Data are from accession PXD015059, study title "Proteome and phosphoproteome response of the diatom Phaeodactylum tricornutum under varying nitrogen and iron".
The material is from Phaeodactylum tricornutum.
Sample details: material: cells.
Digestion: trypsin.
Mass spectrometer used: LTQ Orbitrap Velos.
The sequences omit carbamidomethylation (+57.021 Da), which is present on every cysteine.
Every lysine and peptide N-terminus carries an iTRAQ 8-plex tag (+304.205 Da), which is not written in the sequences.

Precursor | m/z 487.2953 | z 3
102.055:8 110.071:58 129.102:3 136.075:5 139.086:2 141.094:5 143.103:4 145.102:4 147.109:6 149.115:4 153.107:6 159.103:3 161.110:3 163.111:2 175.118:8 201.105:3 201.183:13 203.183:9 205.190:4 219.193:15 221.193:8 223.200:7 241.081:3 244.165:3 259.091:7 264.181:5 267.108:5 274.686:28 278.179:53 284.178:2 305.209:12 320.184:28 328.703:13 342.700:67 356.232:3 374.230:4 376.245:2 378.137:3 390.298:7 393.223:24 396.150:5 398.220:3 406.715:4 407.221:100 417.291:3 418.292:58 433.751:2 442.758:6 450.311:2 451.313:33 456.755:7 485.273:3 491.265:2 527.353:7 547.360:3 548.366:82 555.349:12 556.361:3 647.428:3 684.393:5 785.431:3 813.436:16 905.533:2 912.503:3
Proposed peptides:
* LHEEVPK (prob. 0.98)
Mods: only the fixed ones | Calculated monoisotopic mass: 1458.8656 Da | Mass error: -1.0 ppm | Bonds covered: 6 of 6 | From protein: 40S ribosomal protein S25 (PTTT1_LOCUS7394, A0A8J9X164) | Position in protein: 50-56 | Order not shown by the fragments: none
Annotation: 407.221 b4^2 | 548.366 y2 | 342.700 b3^2 | 110.071 imm H | 418.292 b1 | 278.179 b2^2 | 451.313 y1 | 274.686 y2^2 | 813.436 b4 | 305.209 whole tag | 555.349 b2 | 102.055 imm E | 259.091 internal EE | 456.755 b5^2 | 527.353 a2 | 390.298 a1 | 396.150 internal HEE | 684.393 b3 | 267.108 internal HE | 241.081 internal EE-H2O | 378.137 internal HEE-H2O | 647.428 y3 | 912.503 b5 | 398.220 b4-H2O^2